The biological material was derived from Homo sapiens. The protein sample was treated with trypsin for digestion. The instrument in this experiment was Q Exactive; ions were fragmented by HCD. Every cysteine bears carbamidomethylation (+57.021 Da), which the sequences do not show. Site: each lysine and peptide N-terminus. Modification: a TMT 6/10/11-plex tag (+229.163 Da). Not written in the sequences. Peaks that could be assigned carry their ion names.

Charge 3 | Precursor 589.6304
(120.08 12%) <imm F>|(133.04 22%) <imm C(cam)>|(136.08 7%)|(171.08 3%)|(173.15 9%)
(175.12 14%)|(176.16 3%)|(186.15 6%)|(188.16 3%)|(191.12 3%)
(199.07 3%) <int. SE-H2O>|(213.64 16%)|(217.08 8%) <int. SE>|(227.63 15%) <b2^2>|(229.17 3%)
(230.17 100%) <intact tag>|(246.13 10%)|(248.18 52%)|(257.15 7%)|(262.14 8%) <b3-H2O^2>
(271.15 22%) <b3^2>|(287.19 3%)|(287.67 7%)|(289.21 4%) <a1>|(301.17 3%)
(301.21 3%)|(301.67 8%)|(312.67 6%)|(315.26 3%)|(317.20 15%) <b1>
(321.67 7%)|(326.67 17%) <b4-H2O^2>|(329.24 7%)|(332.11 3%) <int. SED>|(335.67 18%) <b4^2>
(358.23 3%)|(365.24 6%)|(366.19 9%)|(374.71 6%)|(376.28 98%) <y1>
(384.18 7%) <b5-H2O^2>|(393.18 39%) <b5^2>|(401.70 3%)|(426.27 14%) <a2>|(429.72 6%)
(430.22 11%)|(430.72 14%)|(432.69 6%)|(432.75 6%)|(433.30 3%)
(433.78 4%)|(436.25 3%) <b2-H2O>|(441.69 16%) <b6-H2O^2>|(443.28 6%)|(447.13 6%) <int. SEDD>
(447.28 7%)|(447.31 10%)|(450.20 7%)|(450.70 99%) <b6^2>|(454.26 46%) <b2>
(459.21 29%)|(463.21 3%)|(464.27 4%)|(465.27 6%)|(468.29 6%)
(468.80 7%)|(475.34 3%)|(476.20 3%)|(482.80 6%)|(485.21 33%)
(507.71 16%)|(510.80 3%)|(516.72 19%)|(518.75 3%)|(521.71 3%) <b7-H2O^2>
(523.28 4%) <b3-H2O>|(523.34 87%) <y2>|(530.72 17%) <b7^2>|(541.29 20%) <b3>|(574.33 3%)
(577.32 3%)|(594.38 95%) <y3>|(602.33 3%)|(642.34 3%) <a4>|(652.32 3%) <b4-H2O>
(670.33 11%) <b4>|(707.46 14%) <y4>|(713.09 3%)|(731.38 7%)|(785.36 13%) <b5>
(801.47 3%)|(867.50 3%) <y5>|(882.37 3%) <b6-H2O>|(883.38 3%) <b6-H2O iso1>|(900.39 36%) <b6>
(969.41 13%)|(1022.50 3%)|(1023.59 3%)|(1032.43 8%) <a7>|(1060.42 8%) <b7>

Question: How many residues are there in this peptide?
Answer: Its length is 11 residues.

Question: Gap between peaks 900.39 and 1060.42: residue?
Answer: Gap 160.03: cysteine (C) with carbamidomethylation, residue mass 160.03.

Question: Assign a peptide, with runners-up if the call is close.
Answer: SHSEDDCLAFK
How sure: very strong, 99%

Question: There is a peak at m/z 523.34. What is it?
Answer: m/z 523.34 = y2; the last 2 residues (FK), charge 1+.